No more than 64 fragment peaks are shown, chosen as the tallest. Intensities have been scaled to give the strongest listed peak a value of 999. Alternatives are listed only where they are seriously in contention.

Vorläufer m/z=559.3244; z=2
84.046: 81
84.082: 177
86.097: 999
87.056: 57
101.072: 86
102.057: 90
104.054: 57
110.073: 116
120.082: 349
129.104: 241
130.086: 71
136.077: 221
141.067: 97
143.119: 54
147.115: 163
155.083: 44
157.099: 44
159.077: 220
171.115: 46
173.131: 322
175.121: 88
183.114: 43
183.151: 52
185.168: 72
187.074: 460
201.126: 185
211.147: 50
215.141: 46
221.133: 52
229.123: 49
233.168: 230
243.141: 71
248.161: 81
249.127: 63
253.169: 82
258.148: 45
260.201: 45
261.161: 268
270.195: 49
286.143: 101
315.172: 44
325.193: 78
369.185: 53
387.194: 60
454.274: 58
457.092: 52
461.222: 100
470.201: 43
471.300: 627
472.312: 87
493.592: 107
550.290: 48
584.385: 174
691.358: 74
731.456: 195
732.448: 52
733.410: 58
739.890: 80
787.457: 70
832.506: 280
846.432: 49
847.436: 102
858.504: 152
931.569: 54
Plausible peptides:
1) GEVTFLPLNK	0.99
Modified residues: none
Precursor mass error: +14.6 ppm
Source protein: Structural maintenance of chromosomes protein 3 (SMC3, Q9UQE7)
Protein's organism: Homo sapiens
Observed mass: 1116.634 Da
Order not shown by the fragments: G1-E2, P7-L8
What each peak is:
| m/z | ion |
|---|---|
| 86.097 | imm(L/I) |
| 471.300 | y4 |
| 187.074 | b2 |
| 120.082 | imm(F) |
| 173.131 | int(VT-CO) |
| 832.506 | y7 |
| 261.161 | y2 |
| 129.104 | y1-H2O |
| 159.077 | a2 |
| 731.456 | y6 |
| 201.126 | int(VT) |
| 84.082 | imm(K-NH3) |
| 584.385 | y5 |
| 147.115 | y1 |
| 286.143 | b3 |
| 102.057 | imm(E) |
| 84.046 | imm(E-H2O) |
| 325.193 | int(PLN) |
| 130.086 | y1-NH3 |
| 249.127 | int(TF) |
| 387.194 | b4 |
| 454.274 | y4-NH3 |
| 87.056 | imm(N) |
| 931.569 | y8 |
| 369.185 | b4-H2O |
| 221.133 | int(TF-CO) |
| 183.151 | int(LP-CO) |
| 211.147 | int(LP) |
| 229.123 | int(EV) |
| 258.148 | a3 |
| 183.114 | int(VT-H2O) |

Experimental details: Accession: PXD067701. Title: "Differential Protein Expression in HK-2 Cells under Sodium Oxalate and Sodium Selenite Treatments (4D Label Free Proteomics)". The sample was sourced from Homo sapiens. The proteins were cleaved with trypsin. Acquisition details: instrument Q Exactive, fragmentation HCD.